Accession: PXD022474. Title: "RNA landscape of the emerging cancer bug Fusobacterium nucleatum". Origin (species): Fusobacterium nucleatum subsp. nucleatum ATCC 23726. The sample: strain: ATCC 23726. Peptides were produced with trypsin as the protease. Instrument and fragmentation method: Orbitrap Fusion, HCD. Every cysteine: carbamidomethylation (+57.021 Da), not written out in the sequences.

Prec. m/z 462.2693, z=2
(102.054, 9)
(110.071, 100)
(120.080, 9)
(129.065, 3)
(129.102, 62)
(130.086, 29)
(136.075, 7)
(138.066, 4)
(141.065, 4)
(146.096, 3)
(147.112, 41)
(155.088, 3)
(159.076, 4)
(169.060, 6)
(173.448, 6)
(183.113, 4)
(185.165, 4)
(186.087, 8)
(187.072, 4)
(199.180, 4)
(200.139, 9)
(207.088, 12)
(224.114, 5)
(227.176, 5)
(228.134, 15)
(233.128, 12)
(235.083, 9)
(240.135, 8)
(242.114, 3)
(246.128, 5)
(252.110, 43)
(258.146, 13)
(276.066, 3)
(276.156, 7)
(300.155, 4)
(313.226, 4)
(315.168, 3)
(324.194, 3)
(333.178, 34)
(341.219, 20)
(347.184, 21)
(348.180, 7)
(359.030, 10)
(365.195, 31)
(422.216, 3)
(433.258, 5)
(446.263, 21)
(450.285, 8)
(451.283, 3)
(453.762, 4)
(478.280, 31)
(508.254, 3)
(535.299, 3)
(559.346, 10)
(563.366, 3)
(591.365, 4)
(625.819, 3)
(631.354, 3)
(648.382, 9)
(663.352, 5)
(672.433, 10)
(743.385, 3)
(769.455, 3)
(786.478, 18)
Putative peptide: HNLLIGEK
Confidence in the match: firm, 99%
Mods: none | Formula: C41H70N12O12 | Explained intensity: 80% | Cleavages seen: 7 of 7 | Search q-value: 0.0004 | Protein match: Cell shape-determining protein MreB (ppx, D5RDX3) | Protein's organism: Fusobacterium nucleatum | Neutral mass: 922.524 Da
Interpreted peaks:
(102.054, 9) (E immonium)
(110.071, 100) (H immonium)
(120.080, 9) (none)
(129.065, 3) (none)
(129.102, 62) (y1-H2O)
(130.086, 29) (y1-NH3)
(136.075, 7) (none)
(138.066, 4) (none)
(141.065, 4) (none)
(146.096, 3) (none)
(147.112, 41) (y1)
(155.088, 3) (none)
(159.076, 4) (int. GE-CO)
(169.060, 6) (int. GE-H2O)
(173.448, 6) (none)
(183.113, 4) (none)
(185.165, 4) (none)
(186.087, 8) (none)
(187.072, 4) (int. GE)
(199.180, 4) (int. LL-CO)
(200.139, 9) (int. NL-CO)
(207.088, 12) (none)
(224.114, 5) (a2)
(227.176, 5) (int. LL)
(228.134, 15) (int. NL)
(233.128, 12) (none)
(235.083, 9) (b2-NH3)
(240.135, 8) (none)
(242.114, 3) (none)
(246.128, 5) (none)
(252.110, 43) (b2)
(258.146, 13) (y2-H2O)
(276.066, 3) (none)
(276.156, 7) (y2)
(300.155, 4) (int. IGE)
(313.226, 4) (none)
(315.168, 3) (y3-H2O)
(324.194, 3) (none)
(333.178, 34) (y3)
(341.219, 20) (int. NLL)
(347.184, 21) (b3-H2O)
(348.180, 7) (none)
(359.030, 10) (none)
(365.195, 31) (b3)
(422.216, 3) (none)
(433.258, 5) (none)
(446.263, 21) (y4)
(450.285, 8) (a4)
(451.283, 3) (none)
(453.762, 4) (parent-NH3(2+))
(478.280, 31) (b4)
(508.254, 3) (none)
(535.299, 3) (none)
(559.346, 10) (y5)
(563.366, 3) (a5)
(591.365, 4) (b5)
(625.819, 3) (none)
(631.354, 3) (b6-NH3)
(648.382, 9) (b6)
(663.352, 5) (none)
(672.433, 10) (y6)
(743.385, 3) (none)
(769.455, 3) (y7-NH3)
(786.478, 18) (y7)